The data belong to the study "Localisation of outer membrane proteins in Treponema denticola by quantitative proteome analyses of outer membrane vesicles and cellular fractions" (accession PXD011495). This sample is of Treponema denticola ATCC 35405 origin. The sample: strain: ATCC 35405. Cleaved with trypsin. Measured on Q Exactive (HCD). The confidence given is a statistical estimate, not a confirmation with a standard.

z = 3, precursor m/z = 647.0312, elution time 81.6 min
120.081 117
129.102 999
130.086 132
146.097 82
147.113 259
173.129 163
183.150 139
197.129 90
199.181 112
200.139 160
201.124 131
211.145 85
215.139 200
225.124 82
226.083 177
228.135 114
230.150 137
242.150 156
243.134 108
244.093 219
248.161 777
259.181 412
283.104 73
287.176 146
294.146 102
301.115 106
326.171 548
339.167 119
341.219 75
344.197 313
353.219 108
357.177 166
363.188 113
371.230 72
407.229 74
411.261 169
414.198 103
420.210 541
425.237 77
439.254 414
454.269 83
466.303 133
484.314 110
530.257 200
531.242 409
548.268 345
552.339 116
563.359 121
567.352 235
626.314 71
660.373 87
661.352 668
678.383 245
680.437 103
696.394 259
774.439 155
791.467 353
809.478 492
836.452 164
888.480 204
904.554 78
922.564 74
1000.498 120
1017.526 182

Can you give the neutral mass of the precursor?
It is 1938.072 Da, since (m/z − 1.00728) × 3 gives that value.

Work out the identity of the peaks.
y1 147.11 | y2 248.16 | y3 363.19 | y4 420.21 | y5 548.27 | y6 661.35 | y7 774.44 | y8 888.48 | y9 1017.53 | b2 243.13 | b3 371.23 | b6 696.39 | b7 809.48 | b8 922.56 | y1-H2O 129.10 | y1-NH3 130.09 | y2-H2O 230.15 | y5-H2O 530.26 | y5-NH3 531.24 | y9-NH3 1000.50 | b2-H2O 225.12 | b3-H2O 353.22 | b5-H2O 563.36 | b6-H2O 678.38 | b7-H2O 791.47 | b8-H2O 904.55 | a2 215.14 | int(PL-CO) 183.15 | int(NL-CO) 200.14 | int(PL) 211.15 | int(EN-H2O) 226.08 | int(NL) 228.14 | int(LQ) 242.15 | int(EN) 244.09 | int(QGD) 301.12 | int(PLD) 326.17 | int(IEN-H2O) 339.17 | int(NLL) 341.22 | int(IEN) 357.18 | int(LQGD) 414.20 | int(PLDL) 439.25 | int(KPLD) 454.27 | int(PLDLI) 552.34

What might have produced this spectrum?
ELKPLDLIENLLQGDTK
Certainty: almost certain, 98%
Other contenders: n/a

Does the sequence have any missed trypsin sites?
No, none.

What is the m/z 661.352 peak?
The peak at m/z 661.352 is the ion y6, which here means the last 6 residues (LQGDTK), charge 1+.

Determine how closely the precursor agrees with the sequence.
+2.3 ppm, based on a calculated m/z of 647.0297.